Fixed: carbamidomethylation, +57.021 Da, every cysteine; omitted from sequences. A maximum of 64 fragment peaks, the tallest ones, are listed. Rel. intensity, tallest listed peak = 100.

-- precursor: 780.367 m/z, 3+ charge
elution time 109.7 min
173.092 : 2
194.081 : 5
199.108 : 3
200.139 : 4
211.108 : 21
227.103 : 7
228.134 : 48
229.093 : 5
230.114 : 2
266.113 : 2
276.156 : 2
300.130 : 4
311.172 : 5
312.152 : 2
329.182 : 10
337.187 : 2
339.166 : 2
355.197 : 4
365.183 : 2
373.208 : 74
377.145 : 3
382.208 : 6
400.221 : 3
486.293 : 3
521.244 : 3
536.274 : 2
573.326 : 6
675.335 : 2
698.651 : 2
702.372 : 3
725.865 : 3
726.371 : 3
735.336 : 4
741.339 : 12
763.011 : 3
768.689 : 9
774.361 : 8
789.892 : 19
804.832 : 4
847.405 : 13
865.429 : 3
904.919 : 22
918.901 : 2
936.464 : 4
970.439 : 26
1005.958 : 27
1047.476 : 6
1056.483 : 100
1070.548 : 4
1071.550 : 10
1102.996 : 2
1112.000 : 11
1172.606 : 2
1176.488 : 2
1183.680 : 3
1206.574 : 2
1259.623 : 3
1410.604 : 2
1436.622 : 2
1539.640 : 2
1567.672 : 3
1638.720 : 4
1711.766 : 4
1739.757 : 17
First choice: VQTAMDDGATRQEAYESIPEK [99%]
Calculated mass: 2338.0747 Da; Share of listed intensity explained: 78%; Backbone bonds with an ion: 15 of 20; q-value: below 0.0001; Order not fixed by the main ion series: V1-Q2, G8-A9, R11-E13, E20-K21
Identified fragments:
- 173.092: int(TA)
- 199.108: int(PE-CO)
- 200.139: a2
- 211.108: b2-NH3
- 227.103: int(PE)
- 228.134: b2
- 230.114: int(QT)
- 276.156: y2
- 311.172: b3-H2O
- 312.152: b3-NH3
- 329.182: b3
- 355.197: y3-H2O
- 373.208: y3
- 382.208: b4-H2O
- 400.221: b4
- 486.293: y4
- 573.326: y5
- 675.335: y11^2
- 702.372: y6
- 725.865: y12^2
- 726.371: y12^2 13C
- 774.361: precursor-H2O^3
- 789.892: y14^2
- 847.405: y15^2
- 865.429: y7
- 904.919: y16^2
- 936.464: y8
- 970.439: y17^2
- 1005.958: y18^2
- 1047.476: y19-H2O^2
- 1056.483: y19^2
- 1112.000: y20-NH3^2

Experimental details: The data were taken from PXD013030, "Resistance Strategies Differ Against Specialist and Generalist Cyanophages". Enzyme used for proteolysis: trypsin. The fragmentation method was HCD, and the measurements were made on Q Exactive.